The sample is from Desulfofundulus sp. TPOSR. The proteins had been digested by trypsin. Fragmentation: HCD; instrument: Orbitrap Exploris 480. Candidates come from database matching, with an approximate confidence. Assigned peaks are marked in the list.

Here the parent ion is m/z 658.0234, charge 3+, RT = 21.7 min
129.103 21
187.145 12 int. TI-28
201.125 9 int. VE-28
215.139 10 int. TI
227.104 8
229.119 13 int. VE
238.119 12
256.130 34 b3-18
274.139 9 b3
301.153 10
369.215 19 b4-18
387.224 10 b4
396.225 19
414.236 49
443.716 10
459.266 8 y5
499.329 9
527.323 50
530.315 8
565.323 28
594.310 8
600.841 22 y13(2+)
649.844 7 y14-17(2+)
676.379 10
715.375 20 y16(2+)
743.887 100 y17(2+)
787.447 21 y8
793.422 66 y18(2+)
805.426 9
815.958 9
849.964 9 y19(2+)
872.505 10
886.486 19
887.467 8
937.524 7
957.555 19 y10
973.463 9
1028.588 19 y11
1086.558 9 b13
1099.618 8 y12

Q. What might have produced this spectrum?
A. ATTIVGGGDTAAAVEKAGVAGR [very strong]

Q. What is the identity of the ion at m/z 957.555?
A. Identity of m/z 957.555: y10 - the last 10 residues (AVEKAGVAGR), charge 1+.

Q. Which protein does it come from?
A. Phosphoglycerate kinase (pgk, A0A1M6C497, Desulfofundulus thermosubterraneus), residues 343 to 364.

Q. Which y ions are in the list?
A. y5, y8, y10, y11, y12, y13, y16, y17, y18 and y19.

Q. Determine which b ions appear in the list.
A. b3, b4 and b13.